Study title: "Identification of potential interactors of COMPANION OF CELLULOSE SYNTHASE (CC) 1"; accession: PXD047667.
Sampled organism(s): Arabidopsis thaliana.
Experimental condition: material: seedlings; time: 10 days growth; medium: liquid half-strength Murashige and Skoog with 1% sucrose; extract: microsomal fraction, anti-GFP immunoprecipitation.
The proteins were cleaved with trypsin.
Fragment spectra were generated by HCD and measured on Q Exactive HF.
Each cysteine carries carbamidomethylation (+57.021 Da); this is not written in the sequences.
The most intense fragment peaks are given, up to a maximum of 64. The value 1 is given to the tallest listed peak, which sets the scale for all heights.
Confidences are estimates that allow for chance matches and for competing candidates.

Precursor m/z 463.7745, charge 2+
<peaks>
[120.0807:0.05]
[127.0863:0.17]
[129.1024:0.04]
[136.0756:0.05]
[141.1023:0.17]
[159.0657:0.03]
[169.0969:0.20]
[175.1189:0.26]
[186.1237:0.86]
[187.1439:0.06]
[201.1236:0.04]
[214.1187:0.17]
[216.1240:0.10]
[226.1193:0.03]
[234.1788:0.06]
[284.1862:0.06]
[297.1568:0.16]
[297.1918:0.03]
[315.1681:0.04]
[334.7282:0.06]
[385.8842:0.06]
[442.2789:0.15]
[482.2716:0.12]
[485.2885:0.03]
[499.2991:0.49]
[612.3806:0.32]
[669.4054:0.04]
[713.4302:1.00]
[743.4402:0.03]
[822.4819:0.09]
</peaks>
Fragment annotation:
* 175.12 = y1
* 442.28 = y4
* 499.30 = y5
* 612.38 = y6
* 713.43 = y7
* 214.12 = b2
* 315.17 = b3
* 482.27 = y5-NH3
* 297.16 = b3-H2O
* 186.12 = a2
* 141.10 = int. PA-CO
* 169.10 = int. PA
* 201.12 = int. VT
* 226.12 = int. GPA
Interpretation: NVTLGPAVR
Assignment confidence: 99%
Modified residues: none
Elemental formula: C40H71N13O12
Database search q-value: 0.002
Cleavage: one end was not made by the enzyme
Order taken from the database: N1-V2, P6-V8